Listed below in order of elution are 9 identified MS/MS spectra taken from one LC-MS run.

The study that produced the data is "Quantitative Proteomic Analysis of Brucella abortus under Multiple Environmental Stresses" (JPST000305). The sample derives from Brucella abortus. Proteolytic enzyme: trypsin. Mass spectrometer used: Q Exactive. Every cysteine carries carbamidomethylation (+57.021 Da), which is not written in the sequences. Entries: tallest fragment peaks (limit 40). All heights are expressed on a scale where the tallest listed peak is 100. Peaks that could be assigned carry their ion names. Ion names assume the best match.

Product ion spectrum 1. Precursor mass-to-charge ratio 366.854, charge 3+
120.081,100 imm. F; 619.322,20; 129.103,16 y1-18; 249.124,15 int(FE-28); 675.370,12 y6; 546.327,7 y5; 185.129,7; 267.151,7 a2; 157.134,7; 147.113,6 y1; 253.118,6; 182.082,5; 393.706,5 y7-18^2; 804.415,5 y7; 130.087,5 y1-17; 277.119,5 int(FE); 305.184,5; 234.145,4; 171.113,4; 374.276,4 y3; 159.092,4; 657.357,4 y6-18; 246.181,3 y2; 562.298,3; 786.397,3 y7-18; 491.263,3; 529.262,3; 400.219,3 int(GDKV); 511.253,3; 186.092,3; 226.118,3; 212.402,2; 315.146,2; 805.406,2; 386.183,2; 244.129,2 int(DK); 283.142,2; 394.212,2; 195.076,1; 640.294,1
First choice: FFEEGDKVK (99%)
Another precursor seems to contribute: IGAWASK, 2+, precursor 366.71. Ions: b2 171.113, y2 234.145, y3 305.184, y4 491.263, y5 562.298, y6 619.322

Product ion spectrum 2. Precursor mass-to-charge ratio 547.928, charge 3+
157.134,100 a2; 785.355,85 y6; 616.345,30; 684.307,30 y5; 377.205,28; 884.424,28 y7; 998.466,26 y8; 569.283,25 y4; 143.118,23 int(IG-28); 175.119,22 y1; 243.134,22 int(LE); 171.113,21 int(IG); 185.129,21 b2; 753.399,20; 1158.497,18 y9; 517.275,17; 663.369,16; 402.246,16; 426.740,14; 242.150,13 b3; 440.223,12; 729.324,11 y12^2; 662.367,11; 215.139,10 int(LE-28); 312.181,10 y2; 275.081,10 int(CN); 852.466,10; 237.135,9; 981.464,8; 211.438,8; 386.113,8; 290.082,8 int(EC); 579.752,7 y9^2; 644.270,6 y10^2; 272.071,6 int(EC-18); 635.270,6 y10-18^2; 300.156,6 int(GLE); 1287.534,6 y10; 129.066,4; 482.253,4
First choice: AIGLECNVTDEQHR (99%)

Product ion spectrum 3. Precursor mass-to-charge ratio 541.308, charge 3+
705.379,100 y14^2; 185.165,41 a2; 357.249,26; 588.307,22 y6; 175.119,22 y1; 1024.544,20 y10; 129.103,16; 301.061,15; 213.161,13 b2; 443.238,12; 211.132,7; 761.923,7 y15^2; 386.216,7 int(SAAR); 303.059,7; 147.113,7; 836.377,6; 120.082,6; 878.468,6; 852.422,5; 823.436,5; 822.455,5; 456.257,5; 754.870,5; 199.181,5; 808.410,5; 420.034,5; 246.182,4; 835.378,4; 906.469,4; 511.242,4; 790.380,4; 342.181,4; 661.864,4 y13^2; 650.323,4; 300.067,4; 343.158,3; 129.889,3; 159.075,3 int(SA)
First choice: VLSAARPPLEPAGSTR (90%)

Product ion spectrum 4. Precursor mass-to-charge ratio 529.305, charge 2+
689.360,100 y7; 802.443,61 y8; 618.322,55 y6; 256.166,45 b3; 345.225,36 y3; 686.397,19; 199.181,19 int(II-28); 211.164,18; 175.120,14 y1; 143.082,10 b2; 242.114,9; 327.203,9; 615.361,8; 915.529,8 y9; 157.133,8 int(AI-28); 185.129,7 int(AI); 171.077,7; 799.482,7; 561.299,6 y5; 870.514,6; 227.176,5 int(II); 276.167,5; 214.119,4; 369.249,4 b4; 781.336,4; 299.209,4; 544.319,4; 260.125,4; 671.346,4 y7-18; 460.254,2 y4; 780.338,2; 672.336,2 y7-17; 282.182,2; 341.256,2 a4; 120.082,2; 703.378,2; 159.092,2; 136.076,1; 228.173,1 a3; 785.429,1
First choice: AAIIAGTDGIR (99%)
Another precursor seems to contribute: STAIAALNAAR, 2+, precursor 529.80. Ions: b3 260.125, y5 544.319, y6 615.361, y7 686.397, y8 799.482, y9 870.514

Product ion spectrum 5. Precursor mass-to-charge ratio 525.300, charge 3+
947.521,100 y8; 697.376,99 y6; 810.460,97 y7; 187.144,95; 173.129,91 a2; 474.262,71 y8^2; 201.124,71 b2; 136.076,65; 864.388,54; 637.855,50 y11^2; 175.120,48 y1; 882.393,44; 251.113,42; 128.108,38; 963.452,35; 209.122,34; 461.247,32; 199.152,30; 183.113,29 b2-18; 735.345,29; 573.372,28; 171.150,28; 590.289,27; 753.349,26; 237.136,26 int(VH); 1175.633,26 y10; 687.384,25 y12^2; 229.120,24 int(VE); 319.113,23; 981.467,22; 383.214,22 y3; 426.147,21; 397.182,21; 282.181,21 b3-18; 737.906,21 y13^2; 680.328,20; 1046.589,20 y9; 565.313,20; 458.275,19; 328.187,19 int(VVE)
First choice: VTVVEVHLSNIHAR (99%)

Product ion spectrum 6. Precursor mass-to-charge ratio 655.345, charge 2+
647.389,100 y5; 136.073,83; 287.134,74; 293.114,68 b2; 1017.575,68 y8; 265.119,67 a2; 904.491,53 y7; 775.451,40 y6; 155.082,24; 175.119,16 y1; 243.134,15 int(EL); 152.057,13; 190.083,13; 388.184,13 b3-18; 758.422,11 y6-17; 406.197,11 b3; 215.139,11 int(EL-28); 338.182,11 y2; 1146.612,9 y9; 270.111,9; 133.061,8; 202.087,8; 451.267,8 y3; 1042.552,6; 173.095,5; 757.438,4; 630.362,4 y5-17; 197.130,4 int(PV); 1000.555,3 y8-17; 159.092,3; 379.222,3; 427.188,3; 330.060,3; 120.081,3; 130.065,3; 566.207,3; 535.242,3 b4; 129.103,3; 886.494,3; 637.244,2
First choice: YELEQPVIYR (99%)

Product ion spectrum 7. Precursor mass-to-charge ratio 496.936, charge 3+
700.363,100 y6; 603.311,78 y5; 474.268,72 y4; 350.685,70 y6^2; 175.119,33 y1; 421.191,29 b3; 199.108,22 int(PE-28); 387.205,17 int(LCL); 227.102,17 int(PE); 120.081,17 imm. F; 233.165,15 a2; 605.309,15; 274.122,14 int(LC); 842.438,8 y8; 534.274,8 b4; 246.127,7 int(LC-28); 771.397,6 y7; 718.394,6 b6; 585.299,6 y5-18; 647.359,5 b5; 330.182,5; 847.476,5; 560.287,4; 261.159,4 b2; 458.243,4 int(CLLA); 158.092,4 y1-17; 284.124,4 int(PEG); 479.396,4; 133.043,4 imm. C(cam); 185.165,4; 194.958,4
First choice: FLCLLAAPEGIER (99%)

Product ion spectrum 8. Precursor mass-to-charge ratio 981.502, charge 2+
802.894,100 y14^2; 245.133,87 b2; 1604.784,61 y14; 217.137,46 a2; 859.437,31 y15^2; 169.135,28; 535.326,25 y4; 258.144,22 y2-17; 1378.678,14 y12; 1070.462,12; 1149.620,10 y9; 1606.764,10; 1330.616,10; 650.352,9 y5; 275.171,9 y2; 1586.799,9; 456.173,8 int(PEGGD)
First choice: IMLPEGGDKELEDFLQK (90%)

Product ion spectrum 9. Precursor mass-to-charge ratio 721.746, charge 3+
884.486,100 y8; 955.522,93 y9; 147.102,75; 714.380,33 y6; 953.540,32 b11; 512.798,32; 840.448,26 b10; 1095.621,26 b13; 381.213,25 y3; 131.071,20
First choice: LAGNVATVGGIAAIAGLGYLAYK (90%)